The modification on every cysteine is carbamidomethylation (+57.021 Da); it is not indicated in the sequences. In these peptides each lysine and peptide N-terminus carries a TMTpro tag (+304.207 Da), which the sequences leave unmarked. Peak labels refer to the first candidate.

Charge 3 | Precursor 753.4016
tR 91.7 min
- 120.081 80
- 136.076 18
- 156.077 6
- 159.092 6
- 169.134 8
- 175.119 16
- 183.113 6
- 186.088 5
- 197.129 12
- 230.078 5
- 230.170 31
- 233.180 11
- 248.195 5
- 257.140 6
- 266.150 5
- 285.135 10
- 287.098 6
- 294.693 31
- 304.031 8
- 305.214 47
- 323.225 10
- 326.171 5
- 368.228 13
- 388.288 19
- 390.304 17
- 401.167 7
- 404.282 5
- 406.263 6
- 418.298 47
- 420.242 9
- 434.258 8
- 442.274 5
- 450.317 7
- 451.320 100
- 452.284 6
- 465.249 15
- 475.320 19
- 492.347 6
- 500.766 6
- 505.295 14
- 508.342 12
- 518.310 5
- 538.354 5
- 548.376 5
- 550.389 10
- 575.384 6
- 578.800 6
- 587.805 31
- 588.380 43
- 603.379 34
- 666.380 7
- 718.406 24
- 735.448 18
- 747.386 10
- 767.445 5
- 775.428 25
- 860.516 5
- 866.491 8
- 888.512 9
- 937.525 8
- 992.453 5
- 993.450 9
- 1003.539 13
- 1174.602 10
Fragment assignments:
- immonium F, 120.081
- int GQ, 186.088
- int DN, 230.078
- int FH-CO, 257.140
- int FH, 285.135
- int DNG, 287.098
- y2(2+), 294.693
- tag ion, 305.214
- y3(2+), 368.228
- a1, 390.304
- int N(+0.98)GLD, 401.167
- b1, 418.298
- y1, 451.320
- b2, 475.320
- a3, 575.384
- y2, 588.380
- b3, 603.379
- b4, 718.406
- y3, 735.448
- b5, 775.428
- a6, 860.516
- y4, 866.491
- b6, 888.512
- y5, 937.525
- b7, 1003.539
- b9, 1174.602
Top candidate: LGQN(+0.98)GLDNGFAMFHK
Estimated confidence: 99%
Modified residues: deamidation on N4 | Calculated mass: 2257.1811 Da | Error: +0.8 ppm | Protein: Peroxisomal acyl-coenzyme A oxidase 3 (Acox3, Q63448) | Residues: 251-265 | Neutral mass: 2257.183 Da | Order not fixed by the main ion series: N8-G9

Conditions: The sample comes from Rattus norvegicus. Experimental condition: strain: Wistar (RjHan:WI), male; material: liver; fraction: 1. The enzyme used for digestion was trypsin. Instrument: Q Exactive HF; fragmentation: HCD.